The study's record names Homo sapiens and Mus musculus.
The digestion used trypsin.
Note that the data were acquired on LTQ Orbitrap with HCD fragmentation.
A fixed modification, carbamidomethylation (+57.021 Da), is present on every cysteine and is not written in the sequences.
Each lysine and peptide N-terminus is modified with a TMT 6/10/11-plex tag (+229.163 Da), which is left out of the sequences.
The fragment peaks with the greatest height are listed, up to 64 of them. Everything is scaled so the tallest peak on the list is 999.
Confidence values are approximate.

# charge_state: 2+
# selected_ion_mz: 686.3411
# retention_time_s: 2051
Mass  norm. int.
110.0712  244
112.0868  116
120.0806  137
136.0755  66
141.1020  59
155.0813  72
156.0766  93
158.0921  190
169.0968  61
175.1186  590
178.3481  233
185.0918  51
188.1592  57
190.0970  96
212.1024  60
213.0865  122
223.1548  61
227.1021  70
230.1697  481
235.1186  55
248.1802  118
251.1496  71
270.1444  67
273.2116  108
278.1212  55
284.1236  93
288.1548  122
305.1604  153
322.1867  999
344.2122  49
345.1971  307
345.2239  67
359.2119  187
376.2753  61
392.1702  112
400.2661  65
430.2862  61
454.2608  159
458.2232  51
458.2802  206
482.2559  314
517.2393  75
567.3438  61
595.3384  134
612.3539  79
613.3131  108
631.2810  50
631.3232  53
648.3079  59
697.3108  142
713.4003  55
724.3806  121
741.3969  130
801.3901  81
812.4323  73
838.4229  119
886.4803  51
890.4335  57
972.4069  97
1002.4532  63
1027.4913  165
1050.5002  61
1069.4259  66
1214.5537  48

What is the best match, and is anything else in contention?
DHLENPDFR (strong, 90%)

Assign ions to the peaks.
y1 +R (175.12); y2 +F (322.19); y5 +NPD (648.31); y7 +LE (890.43); y8 +H (1027.49); b1 +D (345.20); b2 +H (482.26); b3 +L (595.34); b4 +E (724.38); b5 +N (838.42); b7 +PD (1050.50); y1-NH3 (158.09); y2-NH3 (305.16); y4-NH3 (517.24); y5-NH3 (631.28); a2 (454.26); a3 (567.34); int PD-CO (185.09); int NP (212.10); int PD (213.09); int HL-CO (223.15); int HL (251.15); imm(H) (110.07); imm(R-NH3) (112.09); imm(F) (120.08); whole tag (230.17)

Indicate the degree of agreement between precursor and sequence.
Taking 686.3464 as the calculated m/z, the error equals -7.7 ppm.

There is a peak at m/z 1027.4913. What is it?
The peak at m/z 1027.4913 is the ion y8, which here means the last 8 residues (HLENPDFR), charge 1+.

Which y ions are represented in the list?
y1, y2, y5, y7 and y8.